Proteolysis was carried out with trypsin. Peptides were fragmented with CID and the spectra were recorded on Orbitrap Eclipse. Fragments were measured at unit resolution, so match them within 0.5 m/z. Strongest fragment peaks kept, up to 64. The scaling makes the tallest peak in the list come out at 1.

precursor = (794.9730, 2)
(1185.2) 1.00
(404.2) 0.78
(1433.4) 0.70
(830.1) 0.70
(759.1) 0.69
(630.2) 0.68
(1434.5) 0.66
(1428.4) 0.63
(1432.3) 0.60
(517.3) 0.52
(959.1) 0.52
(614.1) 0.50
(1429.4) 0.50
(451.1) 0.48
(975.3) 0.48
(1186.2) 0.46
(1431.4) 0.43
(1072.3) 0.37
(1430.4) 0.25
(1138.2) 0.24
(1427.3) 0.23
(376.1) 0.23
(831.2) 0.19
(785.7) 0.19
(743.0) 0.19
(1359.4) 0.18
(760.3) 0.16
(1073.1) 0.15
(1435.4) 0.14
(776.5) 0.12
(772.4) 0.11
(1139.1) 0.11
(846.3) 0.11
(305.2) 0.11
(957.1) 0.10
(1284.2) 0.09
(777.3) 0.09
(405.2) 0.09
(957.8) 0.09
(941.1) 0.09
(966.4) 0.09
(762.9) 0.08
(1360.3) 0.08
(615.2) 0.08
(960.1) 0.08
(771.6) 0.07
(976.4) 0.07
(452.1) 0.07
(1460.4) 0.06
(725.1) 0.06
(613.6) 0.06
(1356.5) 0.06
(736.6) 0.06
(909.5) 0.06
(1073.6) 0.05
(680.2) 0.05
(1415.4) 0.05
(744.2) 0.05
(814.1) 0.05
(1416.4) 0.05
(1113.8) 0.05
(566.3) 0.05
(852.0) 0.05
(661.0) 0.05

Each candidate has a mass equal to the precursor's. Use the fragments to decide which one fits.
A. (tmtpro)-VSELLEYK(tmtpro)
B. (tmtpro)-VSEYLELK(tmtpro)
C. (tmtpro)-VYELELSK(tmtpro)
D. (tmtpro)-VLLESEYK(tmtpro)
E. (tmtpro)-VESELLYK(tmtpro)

(tmtpro)-VLLESEYK(tmtpro), listed as D.

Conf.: confident, 99%
Annotation:
1185.2 y7
404.2 b1
830.1 y4
759.1 b4
630.2 b3
517.3 b2
959.1 y5
614.1 y2
451.1 y1
975.3 b6
1186.2 y7 iso1
1072.3 y6
1138.2 b7
376.1 a1
831.2 y4 iso1
785.7 precursor-H2O²⁺
743.0 y3
760.3 b4 iso1
1139.1 b7 iso1
846.3 b5
405.2 b1 iso1
941.1 y5-H2O
615.2 y2 iso1
960.1 y5 iso1
976.4 b6 iso1
452.1 y1 iso1
725.1 y3-H2O
744.2 y3 iso1